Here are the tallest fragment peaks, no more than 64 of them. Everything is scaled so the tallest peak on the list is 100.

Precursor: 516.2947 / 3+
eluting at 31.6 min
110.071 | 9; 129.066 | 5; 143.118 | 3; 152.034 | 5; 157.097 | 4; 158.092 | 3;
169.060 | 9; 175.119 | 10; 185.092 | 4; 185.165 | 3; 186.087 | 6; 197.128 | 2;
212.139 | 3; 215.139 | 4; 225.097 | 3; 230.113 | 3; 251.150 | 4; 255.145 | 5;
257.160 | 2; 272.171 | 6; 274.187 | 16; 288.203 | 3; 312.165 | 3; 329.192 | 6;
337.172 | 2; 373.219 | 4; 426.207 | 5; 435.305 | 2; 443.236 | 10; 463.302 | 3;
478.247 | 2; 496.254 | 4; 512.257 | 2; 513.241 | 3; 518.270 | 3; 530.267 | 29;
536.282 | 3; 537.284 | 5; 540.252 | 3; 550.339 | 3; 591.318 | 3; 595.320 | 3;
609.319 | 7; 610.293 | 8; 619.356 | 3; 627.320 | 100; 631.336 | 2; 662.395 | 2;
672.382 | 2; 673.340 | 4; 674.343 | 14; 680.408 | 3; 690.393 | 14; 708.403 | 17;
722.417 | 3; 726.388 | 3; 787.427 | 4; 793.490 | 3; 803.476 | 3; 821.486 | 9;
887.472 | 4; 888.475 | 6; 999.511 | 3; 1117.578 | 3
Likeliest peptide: VILHSSAIVPSNGPR - very high, 99%
Modifications: none
Chemical formula: C68H115N21O20
Matched intensity: 66%
Bonds covered: 10 of 14
Protein: Oxidoreductase (BG04_5160, A0A0B6APE4)
Residues: 222-236
Protein's organism: Priestia megaterium
Precursor neutral mass: 1545.862 Da
Order taken from the database: V1-H4, S6-A7
Assignments: 175.119 = y1, 272.171 = y2, 329.192 = y3, 443.236 = y4, 530.267 = y5, 627.320 = y6, 726.388 = y7, 463.302 = b4, 550.339 = b5, 708.403 = b7, 821.486 = b8, 158.092 = y1-NH3, 255.145 = y2-NH3, 312.165 = y3-NH3, 426.207 = y4-NH3, 512.257 = y5-H2O, 513.241 = y5-NH3, 610.293 = y6-NH3, 619.356 = b6-H2O, 690.393 = b7-H2O, 803.476 = b8-H2O, 185.165 = a2, 435.305 = a4, 680.408 = a7, 793.490 = a8, 157.097 = internal PS-CO, 185.092 = internal PS, 197.128 = internal VP, 225.097 = internal HS, 251.150 = internal LH, 110.071 = imm(H)
Likely also present: GQELTQTIHYTPR, 3+, precursor 515.27. Ions: 186.087 = b2, 373.219 = y3, 536.282 = y4, 673.340 = y5, 887.472 = y7

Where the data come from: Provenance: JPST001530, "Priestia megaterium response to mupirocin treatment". Species: Priestia megaterium NBRC 15308 = ATCC 14581. Experimental condition: strain: NBRC 15308 (ATCC 14581). The enzyme used for digestion was trypsin. Instrument used: Q Exactive.